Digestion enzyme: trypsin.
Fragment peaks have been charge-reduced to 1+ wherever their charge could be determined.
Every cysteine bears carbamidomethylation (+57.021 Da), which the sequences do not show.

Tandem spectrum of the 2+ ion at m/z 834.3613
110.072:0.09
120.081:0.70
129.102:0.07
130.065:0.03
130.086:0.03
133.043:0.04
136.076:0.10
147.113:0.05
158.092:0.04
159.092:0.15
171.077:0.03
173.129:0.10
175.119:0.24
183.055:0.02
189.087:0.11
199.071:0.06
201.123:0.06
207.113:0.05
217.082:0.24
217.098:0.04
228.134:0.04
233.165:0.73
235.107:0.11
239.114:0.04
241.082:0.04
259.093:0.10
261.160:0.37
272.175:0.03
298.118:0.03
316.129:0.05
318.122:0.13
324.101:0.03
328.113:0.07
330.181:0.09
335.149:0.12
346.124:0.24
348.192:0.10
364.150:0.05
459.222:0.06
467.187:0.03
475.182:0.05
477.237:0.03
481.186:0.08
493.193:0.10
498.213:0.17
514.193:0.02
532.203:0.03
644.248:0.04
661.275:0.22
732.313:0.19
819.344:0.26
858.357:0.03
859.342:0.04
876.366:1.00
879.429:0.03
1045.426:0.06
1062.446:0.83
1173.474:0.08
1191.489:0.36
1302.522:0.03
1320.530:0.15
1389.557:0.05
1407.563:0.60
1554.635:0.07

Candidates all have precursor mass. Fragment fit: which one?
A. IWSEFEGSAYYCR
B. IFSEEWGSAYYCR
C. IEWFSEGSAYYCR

B = IFSEEWGSAYYCR.

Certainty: 0.99
Marked peaks: 120.081 immonium F; 133.043 immonium C(cam); 136.076 immonium Y; 158.092 y1-NH3+; 159.092 immonium W; 175.119 y1+; 189.087 internal SE-CO; 199.071 internal SE-H2O; 207.113 internal FS-CO; 217.082 internal SE; 217.098 internal FS-H2O; 233.165 a2+; 235.107 internal FS; 241.082 internal EE-H2O; 259.093 internal EE; 261.160 b2+; 298.118 internal EW-H2O; 316.129 internal EW; 318.122 y2-NH3+; 324.101 internal YC; 328.113 internal SEE-H2O; 330.181 b3-H2O+; 335.149 y2+; 346.124 internal SEE; 348.192 b3+; 364.150 internal FSE; 459.222 b4-H2O+; 477.237 b4+; 481.186 y3-NH3+; 493.193 internal FSEE; 498.213 y3+; 532.203 internal SEEW; 644.248 y4-NH3+; 661.275 y4+; 732.313 y5+; 819.344 y6+; 858.357 y7-H2O+; 859.342 y7-NH3+; 876.366 y7+; 1045.426 y8-NH3+; 1062.446 y8+; 1173.474 y9-H2O+; 1191.489 y9+; 1302.522 y10-H2O+; 1320.530 y10+; 1389.557 y11-H2O+; 1407.563 y11+; 1554.635 y12+